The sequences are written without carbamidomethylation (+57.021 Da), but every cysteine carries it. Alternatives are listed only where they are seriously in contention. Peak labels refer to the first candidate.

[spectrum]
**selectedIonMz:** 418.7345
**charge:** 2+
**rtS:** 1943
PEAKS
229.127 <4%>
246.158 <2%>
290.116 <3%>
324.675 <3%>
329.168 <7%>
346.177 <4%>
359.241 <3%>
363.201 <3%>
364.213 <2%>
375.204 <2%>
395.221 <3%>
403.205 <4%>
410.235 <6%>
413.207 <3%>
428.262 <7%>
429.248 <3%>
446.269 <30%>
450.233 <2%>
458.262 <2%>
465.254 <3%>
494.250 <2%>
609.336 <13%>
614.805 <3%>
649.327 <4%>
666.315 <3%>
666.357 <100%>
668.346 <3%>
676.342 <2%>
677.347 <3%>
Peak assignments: 246.158: y2+ +AR | 359.241: y3+ +L | 446.269: y4+ +S | 609.336: y5+ +Y | 666.357: y6+ +G | 229.127: y2-NH3+ | 428.262: y4-H2O+ | 429.248: y4-NH3+ | 649.327: y6-NH3+ | 324.675: y6-H2O++
Top hit: GIGYSLAR
Match confidence: 99%
Calculated mass: 835.4552 Da
Precursor mass error: -0.9 ppm
Matched intensity: 74%
Backbone bonds with an ion: 5 of 7
Precursor neutral mass: 835.454 Da
Order not fixed by the main ion series: G1-I2, A7-R8

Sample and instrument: The material is from Flavobacterium johnsoniae. Sample conditions: medium: CYE medium. Protease: trypsin. These spectra were measured on timsTOF Pro.